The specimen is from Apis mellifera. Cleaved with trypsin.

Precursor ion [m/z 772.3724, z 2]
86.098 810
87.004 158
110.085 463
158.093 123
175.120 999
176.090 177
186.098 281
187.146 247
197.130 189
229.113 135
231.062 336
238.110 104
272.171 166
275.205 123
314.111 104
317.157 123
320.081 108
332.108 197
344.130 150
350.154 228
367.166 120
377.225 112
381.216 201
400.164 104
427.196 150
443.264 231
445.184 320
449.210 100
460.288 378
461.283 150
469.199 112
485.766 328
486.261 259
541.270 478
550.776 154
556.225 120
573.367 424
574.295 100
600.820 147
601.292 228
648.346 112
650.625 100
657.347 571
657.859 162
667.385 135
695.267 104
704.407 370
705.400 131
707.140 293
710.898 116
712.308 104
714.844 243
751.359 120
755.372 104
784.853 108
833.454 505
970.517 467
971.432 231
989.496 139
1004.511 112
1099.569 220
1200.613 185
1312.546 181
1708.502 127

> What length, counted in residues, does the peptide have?
13 residues long.

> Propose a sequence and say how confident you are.
  DDITEHEMITIAR [high]

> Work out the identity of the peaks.
86.098: L/I immonium; 158.093: y1-NH3; 175.120: y1; 231.062: b2; 427.196: b4-H2O; 443.264: y4-NH3; 445.184: b4; 460.288: y4; 461.283: y4 M+1; 485.766: y8^2; 486.261: y8^2 M+1; 541.270: y9-H2O^2; 556.225: b5-H2O; 573.367: y5; 600.820: y10^2; 648.346: y11-H2O^2; 657.347: y11^2; 657.859: y11^2 M+1; 704.407: y6; 705.400: y6 M+1; 714.844: y12^2; 833.454: y7; 970.517: y8; 1099.569: y9; 1200.613: y10

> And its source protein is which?
EF-hand domain-containing family member C2 (412641, A0A7M7R7W9), residues 588 to 600.

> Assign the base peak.
At m/z 175.120: y1, corresponding to the last residue (R), charge 1+.